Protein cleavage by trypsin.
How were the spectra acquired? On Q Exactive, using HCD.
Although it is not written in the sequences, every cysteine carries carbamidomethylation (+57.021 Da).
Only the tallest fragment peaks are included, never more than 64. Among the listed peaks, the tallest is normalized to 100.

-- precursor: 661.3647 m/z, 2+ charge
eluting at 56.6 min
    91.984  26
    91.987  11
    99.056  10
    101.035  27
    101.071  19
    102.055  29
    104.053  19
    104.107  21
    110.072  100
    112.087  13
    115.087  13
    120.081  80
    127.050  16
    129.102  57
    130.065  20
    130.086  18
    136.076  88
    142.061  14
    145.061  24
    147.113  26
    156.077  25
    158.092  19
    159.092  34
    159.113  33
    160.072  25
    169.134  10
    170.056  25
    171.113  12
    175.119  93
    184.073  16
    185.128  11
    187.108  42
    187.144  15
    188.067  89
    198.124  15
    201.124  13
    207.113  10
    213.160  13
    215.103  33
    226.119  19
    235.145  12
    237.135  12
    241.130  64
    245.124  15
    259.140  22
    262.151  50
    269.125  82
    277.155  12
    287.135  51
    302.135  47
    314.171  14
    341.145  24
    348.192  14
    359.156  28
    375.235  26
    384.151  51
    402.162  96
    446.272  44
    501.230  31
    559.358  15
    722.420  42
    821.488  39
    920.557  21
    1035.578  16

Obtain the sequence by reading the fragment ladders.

Precursor: m/z 661.3647; charge: 2+; neutral mass: 1320.715 Da.

y series, read from the C-terminus, beginning at water plus a proton (19.018):
y1 175.119: +156.101 = R
y2 262.151: +87.032 = S
y3 375.235: +113.084 = L/I
y4 446.272: +71.037 = A
y5 559.358: +113.086 = L/I
y6 722.420: +163.062 = Y
y7 821.488: +99.068 = V
y8 920.557: +99.069 = V
y9 1035.578: +115.021 = D
From the final y ion to the whole peptide (MH+): 286.14 = an unread stretch

b ions read from the N-terminal end; the starting point is a proton (1.007):
b1 101.035: +100.028 = G with the terminal +43.01
b2 188.067: +87.032 = S
b3 287.135: +99.068 = V
b4 402.162: +115.027 = D
b5 501.230: +99.068 = V

Peptide matched to the spectrum: (carb)-GSVDVVYLALSR, computed mass 1320.704 Da. Telling L from I takes more than these masses.

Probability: 85%
Identified fragments:
m/z 402.162: b(4)
m/z 175.119: y(1)
m/z 188.067: b(2)
m/z 136.076: imm Y
m/z 269.125: b(3)-H2O
m/z 384.151: b(4)-H2O
m/z 287.135: b(3)
m/z 262.151: y(2)
m/z 302.135: internal SVD
m/z 446.272: y(4)
m/z 722.420: y(6)
m/z 187.108: internal SV
m/z 821.488: y(7)
m/z 159.113: internal SV-CO
m/z 215.103: internal VD
m/z 501.230: b(5)
m/z 101.035: b(1)
m/z 375.235: y(3)
m/z 170.056: b(2)-H2O
m/z 160.072: a(2)
m/z 259.140: a(3)
m/z 920.557: y(8)
m/z 158.092: y(1)-NH3
m/z 1035.578: y(9)
m/z 559.358: y(5)
m/z 245.124: y(2)-NH3
m/z 348.192: internal YLA
m/z 314.171: internal VDV
m/z 201.124: internal LS
m/z 112.087: imm R-NH3
m/z 277.155: internal YL
m/z 185.128: internal LA